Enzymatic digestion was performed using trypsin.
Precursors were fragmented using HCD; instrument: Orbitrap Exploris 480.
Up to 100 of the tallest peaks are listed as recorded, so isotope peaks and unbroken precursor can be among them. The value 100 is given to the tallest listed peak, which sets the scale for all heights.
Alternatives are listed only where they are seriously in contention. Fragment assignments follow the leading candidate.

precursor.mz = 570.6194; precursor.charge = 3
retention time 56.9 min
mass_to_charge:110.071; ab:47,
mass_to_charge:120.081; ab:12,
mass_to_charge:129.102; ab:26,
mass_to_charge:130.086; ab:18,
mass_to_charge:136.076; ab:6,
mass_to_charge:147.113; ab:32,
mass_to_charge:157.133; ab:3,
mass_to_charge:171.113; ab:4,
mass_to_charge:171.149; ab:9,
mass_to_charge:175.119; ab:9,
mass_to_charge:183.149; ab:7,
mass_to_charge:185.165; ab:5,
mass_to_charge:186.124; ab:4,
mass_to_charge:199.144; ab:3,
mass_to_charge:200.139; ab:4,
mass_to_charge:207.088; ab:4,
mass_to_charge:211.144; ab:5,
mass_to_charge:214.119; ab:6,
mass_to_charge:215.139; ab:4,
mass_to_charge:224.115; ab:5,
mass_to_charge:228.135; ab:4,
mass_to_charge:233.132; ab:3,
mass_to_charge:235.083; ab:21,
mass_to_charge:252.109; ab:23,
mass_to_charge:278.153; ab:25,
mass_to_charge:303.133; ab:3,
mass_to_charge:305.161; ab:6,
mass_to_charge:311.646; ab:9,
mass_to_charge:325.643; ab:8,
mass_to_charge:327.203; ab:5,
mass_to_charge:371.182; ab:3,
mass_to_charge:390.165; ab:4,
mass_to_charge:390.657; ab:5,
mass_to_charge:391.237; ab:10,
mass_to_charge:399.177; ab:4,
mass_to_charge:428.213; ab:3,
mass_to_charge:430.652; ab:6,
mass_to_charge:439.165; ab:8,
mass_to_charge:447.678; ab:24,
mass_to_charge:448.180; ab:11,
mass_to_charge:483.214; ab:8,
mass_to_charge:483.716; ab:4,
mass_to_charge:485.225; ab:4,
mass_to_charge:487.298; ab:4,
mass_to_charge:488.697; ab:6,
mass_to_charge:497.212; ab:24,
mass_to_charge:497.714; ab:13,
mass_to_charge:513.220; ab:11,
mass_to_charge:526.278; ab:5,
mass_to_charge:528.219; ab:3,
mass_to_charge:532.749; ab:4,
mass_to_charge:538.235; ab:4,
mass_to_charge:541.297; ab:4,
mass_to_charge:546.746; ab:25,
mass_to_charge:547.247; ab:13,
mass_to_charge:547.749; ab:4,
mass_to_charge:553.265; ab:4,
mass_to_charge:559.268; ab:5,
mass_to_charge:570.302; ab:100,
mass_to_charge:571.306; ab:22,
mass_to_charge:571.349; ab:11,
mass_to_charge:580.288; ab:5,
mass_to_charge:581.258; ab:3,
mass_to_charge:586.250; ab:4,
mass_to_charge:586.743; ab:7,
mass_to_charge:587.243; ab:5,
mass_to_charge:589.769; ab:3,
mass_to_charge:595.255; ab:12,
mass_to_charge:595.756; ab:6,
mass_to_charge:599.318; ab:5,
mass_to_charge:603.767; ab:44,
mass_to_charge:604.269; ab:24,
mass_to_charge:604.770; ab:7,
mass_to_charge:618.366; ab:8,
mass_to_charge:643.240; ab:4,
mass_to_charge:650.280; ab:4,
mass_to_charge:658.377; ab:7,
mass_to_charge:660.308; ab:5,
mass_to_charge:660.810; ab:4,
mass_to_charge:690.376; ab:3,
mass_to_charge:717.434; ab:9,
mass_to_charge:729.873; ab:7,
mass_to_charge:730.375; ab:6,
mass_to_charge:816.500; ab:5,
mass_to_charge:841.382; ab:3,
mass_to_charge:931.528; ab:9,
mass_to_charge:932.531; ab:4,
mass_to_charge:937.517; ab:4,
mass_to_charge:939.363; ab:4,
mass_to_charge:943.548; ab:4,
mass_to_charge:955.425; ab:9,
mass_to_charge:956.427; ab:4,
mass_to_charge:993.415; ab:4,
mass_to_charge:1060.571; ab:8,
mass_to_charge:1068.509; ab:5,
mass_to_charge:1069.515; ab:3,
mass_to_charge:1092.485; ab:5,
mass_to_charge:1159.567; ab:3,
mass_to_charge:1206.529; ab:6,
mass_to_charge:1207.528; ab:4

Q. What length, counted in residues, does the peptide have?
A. 15 amino acid residues.

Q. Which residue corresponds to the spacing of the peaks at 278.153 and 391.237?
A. The interval measures 113.084 and matches leucine or isoleucine (L/I), residue mass 113.084.

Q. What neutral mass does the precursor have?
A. Neutral mass = 3 × (m/z − 1.00728) = 1708.836 Da.

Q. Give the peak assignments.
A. 110.071: imm H, 120.081: imm F, 129.102: y1-H2O, 130.086: y1-NH3, 147.113: y1, 171.149: internal-VV-CO, 186.124: internal-VN-CO, 199.144: internal-VV, 200.139: internal-NI-CO, 214.119: internal-VN, 224.115: a2, 228.135: internal-NI, 235.083: b2-NH3, 252.109: b2, 278.153: y2, 325.643: b6²⁺, 327.203: internal-VNI, 390.165: b7²⁺, 391.237: y3, 399.177: internal-HGGF, 428.213: internal-DVVN, 439.165: b8-NH3²⁺, 447.678: b8²⁺, 448.180: b8²⁺ iso1, 485.225: a5, 487.298: y4-NH3, 488.697: b9-NH3²⁺, 497.212: b9²⁺, 497.714: b9²⁺ iso1, 513.220: b5, 538.235: b10-NH3²⁺, 546.746: b10²⁺, 547.247: b10²⁺ iso1, 547.749: b10²⁺ iso2, 595.255: b11-NH3²⁺, 595.756: b11-NH3²⁺ iso1, 599.318: y10²⁺, 603.767: b11²⁺, 604.269: b11²⁺ iso1, 604.770: b11²⁺ iso2, 618.366: y5, 650.280: b6, 660.308: b12²⁺, 660.810: b12²⁺ iso1, 717.434: y6, 729.873: y13²⁺, 730.375: y13²⁺ iso1, 816.500: y7, 931.528: y8, 932.531: y8 iso1, 993.415: b9, 1060.571: y9, 1092.485: b10, 1206.529: b11, 1207.528: b11 iso1

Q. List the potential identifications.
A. NHGGFHEDVVNIIMK 0.99

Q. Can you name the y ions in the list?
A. y1, y2, y3, y5, y6, y7, y8, y9, y10 and y13.

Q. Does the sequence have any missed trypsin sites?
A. None present.

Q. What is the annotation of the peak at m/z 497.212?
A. The identity of the m/z 497.212 peak is b9²⁺: the first 9 residues (NHGGFHEDV), charge 2+.

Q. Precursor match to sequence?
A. Theory gives m/z 570.6191; the error is then +0.5 ppm.